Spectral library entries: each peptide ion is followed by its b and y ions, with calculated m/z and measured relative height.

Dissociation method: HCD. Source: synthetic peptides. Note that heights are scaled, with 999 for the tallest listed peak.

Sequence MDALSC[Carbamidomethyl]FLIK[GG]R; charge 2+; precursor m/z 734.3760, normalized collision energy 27
• 175.119:100 [y1]
• 247.075:180 [b2]
• 318.112:619 [b3]
• 417.257:220 [y2]
• 431.196:100 [b4]
• 475.766:20 [y6++]
• 518.228:50 [b5]
• 519.282:60 [y7++]
• 530.341:210 [y3]
• 575.824:60 [y8++]
• 611.342:130 [y9++]
• 643.425:200 [y4]
• 668.856:80 [y10++]
• 678.259:30 [b6]
• 790.493:250 [y5]
• 825.327:40 [b7]
• 938.411:40 [b8]
• 950.524:400 [y6]
• 1037.556:999 [y7]
• 1051.495:20 [b9]
• 1150.640:160 [y8]
• 1221.677:70 [y9]
• 1293.633:30 [b10]
• 1336.704:40 [y10]

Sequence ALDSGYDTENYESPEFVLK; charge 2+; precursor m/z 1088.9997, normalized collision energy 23
• 147.113:180 [y1]
• 185.128:30 [b2]
• 260.197:569 [y2]
• 300.155:90 [b3]
• 359.265:310 [y3]
• 387.187:100 [b4]
• 444.209:140 [b5]
• 506.334:160 [y4]
• 607.272:300 [b6]
• 722.299:310 [b7]
• 732.429:999 [y6]
• 819.461:849 [y7]
• 823.347:210 [b8]
• 867.399:50 [y14++]
• 895.910:60 [y15++]
• 939.426:310 [y16++]
• 948.504:569 [y8]
• 952.389:290 [b9]
• 996.939:300 [y17++]
• 1053.481:30 [y18++]
• 1066.432:220 [b10]
• 1111.567:420 [y9]
• 1225.610:450 [y10]
• 1229.496:240 [b11]
• 1354.652:260 [y11]
• 1358.538:330 [b12]
• 1445.570:250 [b13]
• 1455.700:210 [y12]
• 1570.727:300 [y13]
• 1671.666:20 [b15]
• 1733.791:30 [y14]
• 1790.812:30 [y15]
• 1917.802:20 [b17]

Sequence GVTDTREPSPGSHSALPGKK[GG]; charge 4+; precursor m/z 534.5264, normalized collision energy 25
• 157.097:100 [b2]
• 258.145:20 [b3]
• 261.156:10 [y1]
• 272.166:20 [y4++]
• 398.219:20 [y11+++]
• 472.228:10 [b9++]
• 543.325:80 [y4]
• 588.311:120 [y16+++]
• 596.825:90 [y11++]
• 626.654:120 [y17+++]
• 640.341:10 [y12++]
• 656.409:10 [y5]
• 660.336:999 [y18+++]
• 688.868:20 [y13++]
• 727.446:10 [y6]
• 814.478:20 [y7]

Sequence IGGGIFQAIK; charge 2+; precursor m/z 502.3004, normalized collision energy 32
• 147.113:210 [y1]
• 171.113:260 [b2]
• 228.134:40 [b3]
• 260.197:80 [y2]
• 285.156:80 [b4]
• 331.234:60 [y3]
• 459.293:60 [y4]
• 606.361:310 [y5]
• 744.404:70 [b8]
• 776.466:50 [y7]
• 833.488:290 [y8]
• 890.509:999 [y9]

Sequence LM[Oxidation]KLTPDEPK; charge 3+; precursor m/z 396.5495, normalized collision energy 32
• 147.113:180 [y1]
• 195.114:20 [b3++]
• 244.166:999 [y2]
• 261.127:100 [b2]
• 293.148:230 [y5++]
• 302.180:20 [b5++]
• 373.208:80 [y3]
• 389.222:110 [b3]
• 464.261:30 [y8++]
• 488.235:200 [y4]
• 502.306:50 [b4]
• 537.779:40 [y9++]
• 585.288:579 [y5]
• 603.353:30 [b5]
• 686.336:120 [y6]
• 799.420:80 [y7]

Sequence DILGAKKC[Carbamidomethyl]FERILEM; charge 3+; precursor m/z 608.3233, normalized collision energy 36
• 150.058:476 [y1]
• 229.118:951 [b2]
• 342.202:48 [b3]
• 613.307:95 [y9++]
• 661.370:95 [y5]
• 677.354:143 [y10++]
• 712.873:95 [y11++]
• 741.384:761 [y12++]
• 772.935:95 [b13++]
• 790.413:95 [y6]
• 797.926:999 [y13++]
• 837.456:95 [b14++]
• 937.481:95 [y7]
• 1097.512:238 [y8]
• 1225.607:95 [y9]

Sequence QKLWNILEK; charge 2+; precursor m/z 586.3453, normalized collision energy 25
• 147.113:250 [y1]
• 257.161:90 [b2]
• 276.155:240 [y2]
• 370.245:200 [b3]
• 389.239:210 [y3]
• 458.269:40 [y7++]
• 502.324:140 [y4]
• 513.293:30 [b8++]
• 522.316:190 [y8++]
• 556.324:30 [b4]
• 616.366:420 [y5]
• 783.451:30 [b6]
• 802.446:699 [y6]
• 896.535:40 [b7]
• 915.530:999 [y7]
• 1025.578:50 [b8]
• 1043.625:30 [y8]

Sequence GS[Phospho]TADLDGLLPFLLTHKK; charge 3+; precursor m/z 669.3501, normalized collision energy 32
• 147.113:50 [y1]
• 275.208:40 [y2]
• 443.779:30 [y7++]
• 492.305:669 [y8++]
• 513.314:70 [y4]
• 548.847:130 [y9++]
• 626.398:130 [y5]
• 691.414:90 [y12++]
• 739.482:130 [y6]
• 747.956:50 [y13++]
• 805.469:140 [y14++]
• 840.988:120 [y15++]
• 886.551:100 [y7]
• 983.604:999 [y8]
• 1096.688:90 [y9]